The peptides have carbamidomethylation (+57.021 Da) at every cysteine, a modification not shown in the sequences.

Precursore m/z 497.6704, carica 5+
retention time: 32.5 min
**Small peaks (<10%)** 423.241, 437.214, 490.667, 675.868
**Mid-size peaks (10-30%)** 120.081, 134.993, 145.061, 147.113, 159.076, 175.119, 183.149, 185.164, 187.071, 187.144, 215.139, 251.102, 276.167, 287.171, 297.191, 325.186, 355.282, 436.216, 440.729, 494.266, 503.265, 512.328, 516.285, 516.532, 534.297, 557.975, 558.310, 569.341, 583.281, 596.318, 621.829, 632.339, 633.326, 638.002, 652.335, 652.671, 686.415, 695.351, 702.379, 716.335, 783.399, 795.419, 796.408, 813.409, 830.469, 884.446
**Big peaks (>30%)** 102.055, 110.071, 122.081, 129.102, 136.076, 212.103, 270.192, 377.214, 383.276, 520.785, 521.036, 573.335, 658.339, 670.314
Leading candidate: RLLEGEDAHLTQYKKEPVTTR
Est. probability: 0.99
Elemental formula: C108H178N32O35
Error: +1.0 ppm
Source protein: Keratin, type I cytoskeletal 17 (KRT17, Q04695)
Peaks accounted for:
* 377.214 = y3
* 383.276 = b3
* 102.055 = imm E
* 270.192 = b2
* 658.339 = y17(3+)
* 573.335 = y5
* 136.076 = imm Y
* 110.071 = imm H
* 175.119 = y1
* 494.266 = parent-NH3(5+)
* 569.341 = b5
* 813.409 = b7
* 596.318 = y15(3+)
* 159.076 = internal EG-CO
* 355.282 = a3
* 534.297 = y13(3+)
* 276.167 = y2
* 702.379 = y6
* 558.310 = y14(3+)+i
* 187.144 = internal LT-CO
* 215.139 = internal LT
* 187.071 = internal EG
* 638.002 = b16(3+)
* 830.469 = y7
* 884.446 = b8
* 287.171 = y5(2+)
* 557.975 = y14(3+)
* 437.214 = internal DAHL
* 675.868 = y11(2+)

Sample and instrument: The sample analysed here came from Homo sapiens. Proteins were digested with trypsin. Fragment ions were generated by HCD.